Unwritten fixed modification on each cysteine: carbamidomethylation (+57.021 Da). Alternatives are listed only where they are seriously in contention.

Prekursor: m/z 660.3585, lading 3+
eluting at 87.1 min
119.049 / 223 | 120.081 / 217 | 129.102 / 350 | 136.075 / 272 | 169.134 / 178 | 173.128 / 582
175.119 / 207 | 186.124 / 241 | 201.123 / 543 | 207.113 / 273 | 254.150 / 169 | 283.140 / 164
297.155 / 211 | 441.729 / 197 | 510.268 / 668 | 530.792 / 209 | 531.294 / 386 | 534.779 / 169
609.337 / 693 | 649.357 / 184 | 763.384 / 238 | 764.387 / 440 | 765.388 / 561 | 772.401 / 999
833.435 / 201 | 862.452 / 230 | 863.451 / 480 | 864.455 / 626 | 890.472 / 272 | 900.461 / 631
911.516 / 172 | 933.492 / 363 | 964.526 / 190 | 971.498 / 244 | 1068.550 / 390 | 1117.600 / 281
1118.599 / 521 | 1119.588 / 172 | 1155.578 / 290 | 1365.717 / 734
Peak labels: 175.119 y1 +R, 510.268 y4 +ATY, 609.337 y5 +V, 772.401 y6 +Y, 900.461 y7 +Q, 971.498 y8 +A, 1068.550 y9 +P, 534.779 y9++, 1155.578 y10 +S, 1365.717 y12 +PI, 833.435 y15++ +DGK, 933.492 y17++ +SI, 201.123 b2 +IS, 911.516 b9, 441.729 y7-H2O++, 173.128 a2, 186.124 internal-GK, 297.155 internal-PAQ, 136.075 Imm-Y
Sequence: ISIDGKPISPAQYVATYR
Match probability: 99%
Lower-ranked matches: -
Formula: C90H143N23O27
Calculated monoisotopic mass: 1978.0524 Da
Error: +0.7 ppm
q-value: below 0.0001
From protein: Dihydrofolate synthase/folylpolyglutamate synthase (folC, I6Y0R5)
Residues: 108-125
Residues the ladder does not order: D4-K6, P7-I8, A15-Y17

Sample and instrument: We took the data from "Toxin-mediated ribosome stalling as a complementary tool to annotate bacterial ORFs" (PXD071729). The biological source of the sample is Mycobacterium tuberculosis H37Rv. enzyme=trypsin. Acquisition instrument: Orbitrap Eclipse.